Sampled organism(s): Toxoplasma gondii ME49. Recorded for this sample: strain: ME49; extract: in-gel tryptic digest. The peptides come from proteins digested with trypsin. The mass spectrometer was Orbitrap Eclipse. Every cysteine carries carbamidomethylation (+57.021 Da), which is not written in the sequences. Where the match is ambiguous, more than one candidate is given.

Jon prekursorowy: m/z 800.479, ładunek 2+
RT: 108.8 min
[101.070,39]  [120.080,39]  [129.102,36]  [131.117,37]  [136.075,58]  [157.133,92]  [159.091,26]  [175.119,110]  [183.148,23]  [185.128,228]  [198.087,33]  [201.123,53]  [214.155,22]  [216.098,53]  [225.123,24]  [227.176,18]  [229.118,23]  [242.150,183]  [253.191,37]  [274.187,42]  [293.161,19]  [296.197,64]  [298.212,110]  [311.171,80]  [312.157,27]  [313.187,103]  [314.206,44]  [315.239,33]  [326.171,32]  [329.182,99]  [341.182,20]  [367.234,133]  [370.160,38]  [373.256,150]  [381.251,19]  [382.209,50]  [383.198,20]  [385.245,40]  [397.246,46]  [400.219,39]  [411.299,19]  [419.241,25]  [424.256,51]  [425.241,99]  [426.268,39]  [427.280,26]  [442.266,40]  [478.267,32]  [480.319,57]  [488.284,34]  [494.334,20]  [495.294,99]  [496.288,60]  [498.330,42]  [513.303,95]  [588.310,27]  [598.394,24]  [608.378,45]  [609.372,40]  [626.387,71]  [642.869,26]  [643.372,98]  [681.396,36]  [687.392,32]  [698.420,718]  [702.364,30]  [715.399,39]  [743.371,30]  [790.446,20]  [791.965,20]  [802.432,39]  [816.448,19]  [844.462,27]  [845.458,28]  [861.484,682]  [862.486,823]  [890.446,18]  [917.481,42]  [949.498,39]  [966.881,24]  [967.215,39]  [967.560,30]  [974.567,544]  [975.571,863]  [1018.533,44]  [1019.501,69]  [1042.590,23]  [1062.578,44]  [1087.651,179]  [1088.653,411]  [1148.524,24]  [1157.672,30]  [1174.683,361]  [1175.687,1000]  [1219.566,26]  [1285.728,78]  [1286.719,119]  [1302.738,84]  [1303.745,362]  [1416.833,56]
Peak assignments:
175.119  y1 +R
274.187  y2 +V
373.256  y3 +V
488.284  y4 +D
698.420  y6 +PI
861.484  y7 +Y
974.567  y8 +L
1087.651  y9 +L
1174.683  y10 +S
1302.738  y11 +Q
185.128  b2 +LA
298.212  b3 +I
426.268  b4 +Q
513.303  b5 +S
626.387  b6 +L
681.396  y6-NH3
844.462  y7-NH3
642.869  y11-H2O 2+
495.294  b5-H2O
608.378  b6-H2O
157.133  a2
598.394  a6
791.965  p-NH3 2+
296.197  SLL-H2O internal
311.171  IQS-H2O internal
313.187  AIQ internal
314.206  SLL internal
326.171  PID internal
329.182  IQS internal
400.219  AIQS internal
425.241  PIDV internal
442.266  IQSL internal
101.070  imm Q
136.075  imm Y
845.458  y7-NH3 13C
Rank 1: LAIQSLLYPIDVVR
Assignment confidence: secure, 99%
Other possibilities: none found
Modified residues: none; Calculated mass: 1598.9396 Da; Cleavages seen: 11 of 13; From protein: Carrier superfamily protein (TGME49_208560, S8FC35); Residues: 293-306; Species: Toxoplasma gondii; Residues the ladder does not order: L1-A2, P9-I10
Further peaks fit a co-eluting peptide: DITLHYFEEAYTTENWLVR (3+), giving b2 229.118, y5 687.392, b6 743.371, b7 890.446, y7 917.481, y8 1018.533, b9 1148.524, b10 1219.566